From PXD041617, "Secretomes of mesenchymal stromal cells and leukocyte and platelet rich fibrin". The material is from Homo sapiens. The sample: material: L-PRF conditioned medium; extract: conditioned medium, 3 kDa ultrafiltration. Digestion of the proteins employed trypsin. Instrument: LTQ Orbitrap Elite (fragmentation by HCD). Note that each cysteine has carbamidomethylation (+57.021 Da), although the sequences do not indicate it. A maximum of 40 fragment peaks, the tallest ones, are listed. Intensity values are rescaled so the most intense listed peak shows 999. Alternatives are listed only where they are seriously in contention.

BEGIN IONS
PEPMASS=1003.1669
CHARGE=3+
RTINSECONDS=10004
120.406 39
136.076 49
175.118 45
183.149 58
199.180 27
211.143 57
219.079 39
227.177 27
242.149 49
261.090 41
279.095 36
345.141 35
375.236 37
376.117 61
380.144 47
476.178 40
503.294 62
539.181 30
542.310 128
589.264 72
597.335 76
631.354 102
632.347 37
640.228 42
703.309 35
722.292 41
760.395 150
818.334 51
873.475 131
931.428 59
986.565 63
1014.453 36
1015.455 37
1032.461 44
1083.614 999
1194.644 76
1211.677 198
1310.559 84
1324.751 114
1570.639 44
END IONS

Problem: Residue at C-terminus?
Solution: Residue: arginine (R).

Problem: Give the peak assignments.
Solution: 1083.614 [y10]; 1211.677 [y11]; 760.395 [y7]; 873.475 [y8]; 542.310 [y10++]; 1324.751 [y12]; 631.354 [y6]; 1310.559 [b11]; 1194.644 [y11-NH3]; 597.335 [y11-H2O++]; 589.264 [b5]; 986.565 [y9]; 503.294 [y5]; 376.117 [DME internal]; 931.428 [b8]; 183.149 [PL-CO internal]; 211.143 [PL internal]; 818.334 [b7]; 242.149 [QL internal]; 136.076 [immonium Y]; 380.144 [TYD internal]; 175.118 [y1]; 1570.639 [b13]; 1032.461 [b9]; 261.090 [ME internal]; 476.178 [b4]; 219.079 [b2]; 1015.455 [b9-NH3]; 375.236 [y3]; 279.095 [YD internal]; 1014.453 [b9-H2O]; 703.309 [b6]; 345.141 [SEQ internal]; 539.181 [YDME internal]; 227.177 [IL internal]; 199.180 [IL-CO internal]

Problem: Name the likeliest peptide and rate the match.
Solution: MSEQLNDLTYDMEILQPLLEQGASLR - confident

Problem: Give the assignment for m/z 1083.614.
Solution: The peak at m/z 1083.614 is y10: the last 10 residues (PLLEQGASLR), charge 1+.

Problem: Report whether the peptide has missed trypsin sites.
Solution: No.

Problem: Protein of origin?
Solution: Multimerin-1 (MMRN1, Q13201), residues 635 to 660.